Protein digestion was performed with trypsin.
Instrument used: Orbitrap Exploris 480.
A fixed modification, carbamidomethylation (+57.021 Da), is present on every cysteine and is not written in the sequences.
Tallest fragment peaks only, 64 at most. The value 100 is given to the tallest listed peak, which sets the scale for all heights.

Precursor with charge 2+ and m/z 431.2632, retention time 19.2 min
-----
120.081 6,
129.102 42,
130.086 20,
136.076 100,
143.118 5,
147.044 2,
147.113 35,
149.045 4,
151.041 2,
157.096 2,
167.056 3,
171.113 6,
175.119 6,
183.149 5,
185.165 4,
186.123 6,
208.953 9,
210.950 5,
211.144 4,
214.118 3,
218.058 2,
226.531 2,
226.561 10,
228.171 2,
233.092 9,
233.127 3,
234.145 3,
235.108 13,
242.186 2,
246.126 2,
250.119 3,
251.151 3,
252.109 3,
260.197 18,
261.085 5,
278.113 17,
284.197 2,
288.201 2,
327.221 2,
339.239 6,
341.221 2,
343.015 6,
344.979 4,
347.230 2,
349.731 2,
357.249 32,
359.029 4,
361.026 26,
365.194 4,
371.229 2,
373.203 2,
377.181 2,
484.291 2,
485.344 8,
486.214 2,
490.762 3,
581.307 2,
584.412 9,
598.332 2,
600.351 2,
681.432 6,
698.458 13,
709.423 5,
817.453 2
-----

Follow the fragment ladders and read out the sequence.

Charge 2+ and m/z 431.2632 put the neutral mass of the precursor at 860.512 Da.

In the y series, reading runs from the C-terminus and begins at water plus a proton (19.018):
y1 147.113: +128.095 = K
y2 260.197: +113.084 = L/I
y3 357.249: +97.052 = P
y4 485.344: +128.095 = K
y5 584.412: +99.068 = V
y6 698.458: +114.046 = N
Interval from the last y ion to the full peptide (MH+): 163.06 = Y

Reading the b ions from the N-terminus, with a proton (1.007) as the start:
b2 278.113: +277.106 = a gap consistent with N + Y
b3 377.181: +99.068 = V

The peptide in the match is YNVKPLK, at 860.512 Da by calculation. The ladders do not distinguish L from I.

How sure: near certain
Assignments: {"y1": 147.113, "y2": 260.197, "y3": 357.249, "y4": 485.344, "y5": 584.412, "y6": 698.458, "y6²⁺": 349.731, "b2": 278.113, "b3": 377.181, "y1-H2O": 129.102, "y1-NH3": 130.086, "y2-H2O": 242.186, "y3-H2O": 339.239, "y5-NH3²⁺": 284.197, "y6-NH3": 681.432, "y6-NH3²⁺": 341.221, "b2-NH3": 261.085, "a2": 250.119, "int PL-CO": 183.149, "int NV-CO": 186.123, "int PL": 211.144, "int NV": 214.118, "int VK": 228.171, "imm(Y)": 136.076}